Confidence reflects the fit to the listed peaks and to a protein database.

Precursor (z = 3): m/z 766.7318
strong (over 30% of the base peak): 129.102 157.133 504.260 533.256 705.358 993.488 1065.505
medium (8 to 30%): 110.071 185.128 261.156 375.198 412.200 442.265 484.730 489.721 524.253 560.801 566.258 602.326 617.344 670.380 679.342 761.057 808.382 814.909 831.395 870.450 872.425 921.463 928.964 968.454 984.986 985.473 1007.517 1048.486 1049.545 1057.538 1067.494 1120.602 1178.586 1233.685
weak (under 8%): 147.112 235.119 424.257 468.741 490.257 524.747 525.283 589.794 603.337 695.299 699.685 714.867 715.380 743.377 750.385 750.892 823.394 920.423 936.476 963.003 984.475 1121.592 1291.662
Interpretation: AIKELDEAHILPHGGDQVNNK [very high, 99%]
Modifications: none
Elemental formula: C99H160N30O33
Theoretical neutral mass: 2297.1764 Da
Precursor error: -1.2 ppm
Matched intensity: 81%
Backbone bonds with an ion: 16 of 20
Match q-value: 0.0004
Marked peaks: [(110.071, "immonium H"), (129.102, "y(1)-H2O"), (147.112, "y(1)"), (157.133, "a(2)"), (185.128, "b(2)"), (235.119, "PH internal"), (261.156, "y(2)"), (375.198, "y(3)"), (424.257, "b(4)-H2O"), (442.265, "b(4)"), (484.730, "y(9)++"), (504.260, "b(9)++"), (524.253, "y(10)-H2O++"), (524.747, "y(10)-NH3++"), (533.256, "y(10)++"), (560.801, "b(10)++"), (589.794, "y(11)++"), (602.326, "y(5)"), (617.344, "b(11)++"), (670.380, "b(6)"), (705.358, "y(19)+++"), (714.867, "y(13)++"), (750.385, "y(14)++"), (750.892, "y(14)++ isotope"), (761.057, "parent-NH3+++"), (814.909, "y(15)++"), (831.395, "y(8)"), (870.450, "b(8)"), (872.425, "y(16)++"), (928.964, "y(17)++"), (968.454, "y(9)"), (984.475, "y(18)-H2O++"), (984.986, "y(18)-NH3++"), (993.488, "y(18)++"), (1007.517, "b(9)"), (1048.486, "y(10)-NH3"), (1057.538, "y(19)++"), (1065.505, "y(10)"), (1120.602, "b(10)"), (1178.586, "y(11)"), (1233.685, "b(11)"), (1291.662, "y(12)")]

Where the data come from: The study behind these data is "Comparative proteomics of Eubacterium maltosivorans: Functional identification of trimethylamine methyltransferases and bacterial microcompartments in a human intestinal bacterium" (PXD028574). Taxon: Eubacterium maltosivorans. Enzyme: trypsin. Fragmentation: HCD; instrument: Orbitrap Exploris 480.